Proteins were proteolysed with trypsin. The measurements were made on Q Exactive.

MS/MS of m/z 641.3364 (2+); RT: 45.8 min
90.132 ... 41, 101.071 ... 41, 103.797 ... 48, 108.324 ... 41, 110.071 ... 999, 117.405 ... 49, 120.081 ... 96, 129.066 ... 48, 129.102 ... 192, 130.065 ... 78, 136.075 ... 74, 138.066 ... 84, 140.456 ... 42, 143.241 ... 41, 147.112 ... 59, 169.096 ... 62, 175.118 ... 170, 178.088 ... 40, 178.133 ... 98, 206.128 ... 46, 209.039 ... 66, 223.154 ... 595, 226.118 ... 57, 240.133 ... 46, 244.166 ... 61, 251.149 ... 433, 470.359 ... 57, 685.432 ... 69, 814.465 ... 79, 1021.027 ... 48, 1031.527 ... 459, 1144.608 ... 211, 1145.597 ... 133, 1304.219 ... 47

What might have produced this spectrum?
HLGC[Carbamidomethyl]EVLQGLR - 99%

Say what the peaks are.
101.071 (imm. Q) | 110.071 (imm. H) | 175.118 (y1) | 223.154 (a2) | 251.149 (b2) | 685.432 (y6) | 814.465 (y7) | 1031.527 (y9) | 1144.608 (y10)

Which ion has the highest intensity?
The ion at m/z 110.071 is imm. H, corresponding to the immonium ion of histidine.

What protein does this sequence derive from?
Polymerase nucleotidyl transferase domain-containing protein (NITMOv2_2392, A0A0K2GDX5), residues 131 to 141.